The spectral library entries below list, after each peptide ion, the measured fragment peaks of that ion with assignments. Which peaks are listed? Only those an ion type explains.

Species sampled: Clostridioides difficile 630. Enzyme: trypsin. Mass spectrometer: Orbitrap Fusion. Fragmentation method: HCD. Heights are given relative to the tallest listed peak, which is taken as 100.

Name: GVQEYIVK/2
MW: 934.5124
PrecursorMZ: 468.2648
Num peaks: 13
147.113 100 y1
157.097 42 b2
228.172 14 y2-H2O
246.182 98 y2
359.268 28 y3
381.214 34 y6-H2O++
421.171 76 internal QEY
522.326 34 y4
534.260 23 internal QEYI
651.374 31 y5
761.419 19 y6-H2O
762.406 46 y6-NH3
779.431 46 y6
Confidence: 99%